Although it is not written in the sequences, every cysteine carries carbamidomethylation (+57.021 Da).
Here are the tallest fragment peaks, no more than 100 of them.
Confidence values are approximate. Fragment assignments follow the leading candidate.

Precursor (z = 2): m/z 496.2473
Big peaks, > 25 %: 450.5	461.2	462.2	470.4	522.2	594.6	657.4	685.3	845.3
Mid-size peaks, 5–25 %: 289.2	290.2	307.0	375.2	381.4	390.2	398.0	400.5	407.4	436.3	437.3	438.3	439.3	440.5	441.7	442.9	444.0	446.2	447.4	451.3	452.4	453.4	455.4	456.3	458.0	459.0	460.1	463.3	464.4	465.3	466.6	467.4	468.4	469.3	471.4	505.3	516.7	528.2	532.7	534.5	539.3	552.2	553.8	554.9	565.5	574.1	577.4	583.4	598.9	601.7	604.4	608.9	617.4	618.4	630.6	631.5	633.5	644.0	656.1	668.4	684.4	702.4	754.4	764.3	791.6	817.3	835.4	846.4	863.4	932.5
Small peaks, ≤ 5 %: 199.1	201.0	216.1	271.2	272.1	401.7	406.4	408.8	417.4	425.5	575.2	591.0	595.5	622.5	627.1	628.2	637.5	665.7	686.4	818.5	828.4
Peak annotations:
307.0  y2 +CK
470.4  y3 +Y
764.3  y5 +FF
835.4  y6 +A
375.2  b3 +RAF
522.2  b4 +F
685.3  b5 +Y
845.3  b6 +C
289.2  y2-H2O
505.3  b4-NH3
817.3  a6 or y6-H2O
471.4  y3 13C
686.4  b5 13C
846.4  b6 13C
Putative IDs:
1. RAFFYCK, 0.99
Modified residues: only the fixed ones; Precursor error: +5.5 ppm; Explained intensity: 28%; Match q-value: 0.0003

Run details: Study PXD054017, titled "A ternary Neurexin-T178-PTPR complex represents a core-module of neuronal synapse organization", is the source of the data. Species in the dataset: Mus musculus and Rattus norvegicus. Digestion protease: trypsin. Fragmentation used: CID. The fragment scans are low resolution (about ±0.5 m/z).